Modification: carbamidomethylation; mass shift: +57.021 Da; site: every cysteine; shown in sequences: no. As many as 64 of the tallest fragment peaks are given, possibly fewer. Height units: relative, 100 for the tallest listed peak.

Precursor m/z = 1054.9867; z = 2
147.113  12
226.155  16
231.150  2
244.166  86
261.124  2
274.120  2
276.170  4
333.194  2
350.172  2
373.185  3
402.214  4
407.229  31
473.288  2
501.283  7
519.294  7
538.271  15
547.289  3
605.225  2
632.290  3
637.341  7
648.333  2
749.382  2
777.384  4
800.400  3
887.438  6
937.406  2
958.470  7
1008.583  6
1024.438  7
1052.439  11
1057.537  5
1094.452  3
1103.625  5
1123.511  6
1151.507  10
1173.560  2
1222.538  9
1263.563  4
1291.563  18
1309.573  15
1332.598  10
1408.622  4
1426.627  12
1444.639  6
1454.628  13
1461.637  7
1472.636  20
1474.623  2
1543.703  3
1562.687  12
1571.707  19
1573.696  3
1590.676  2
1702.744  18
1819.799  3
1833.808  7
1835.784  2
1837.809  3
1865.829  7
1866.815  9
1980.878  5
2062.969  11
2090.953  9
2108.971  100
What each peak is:
y1 +K	147.113
y2 +P	244.166
y3 +Y	407.229
y4 +M	538.271
y5 +V	637.341
y6 +Y	800.400
y7 +S	887.438
y8 +A	958.470
y9 +V	1057.537
y11 +CD	1332.598
y12 +E	1461.637
y13 +T(+27.99)	1590.676
y16 +GSV	1833.808
y17 +F	1980.878
b2 +KF	276.170
b3 +G	333.194
b5 +SV	519.294
b6 +T(+27.99)	648.333
b7 +E	777.384
b8 +C	937.406
b9 +D	1052.439
b10 +V	1151.507
b11 +A	1222.538
b12 +S	1309.573
b13 +Y	1472.636
b14 +V	1571.707
b15 +M	1702.744
b16 +Y	1865.829
y2-H2O	226.155
b4-H2O	402.214
b5-H2O	501.283
b12-H2O	1291.563
b13-H2O	1454.628
a7	749.382
a9	1024.438
a10	1123.511
a13	1444.639
a14	1543.703
a16	1837.809
parent	2108.971
YP internal	261.124
SYV internal	350.172
Top hit: KFGSVT(+27.99)ECDVASYVMYPK
Match confidence: 0.90
Runners-up: none
Mods: formylation on T6
Elemental formula: C94H141N21O30S2
Monoisotopic mass: 2107.9595 Da
Precursor mass error: -0.3 ppm
Bond coverage: 16 of 17
Species: Sordaria macrospora
Precursor neutral mass: 2107.959 Da

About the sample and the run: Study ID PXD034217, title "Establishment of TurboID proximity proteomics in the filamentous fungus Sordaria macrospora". The sample material stems from Sordaria macrospora. Sample conditions: material: mycelium; medium: Sordaria Westergaard's medium with 50 nM biotin and 40 mg/L arginine; time: 4 days growth; treatment: biotin boost 10 µM, 30 min; extract: biotin affinity purification (Strep-Tactin). Digest: trypsin. Which instrument? Q Exactive HF. Peaks come from MaxQuant's processed lists, in which most multiply charged fragments are given as 1+.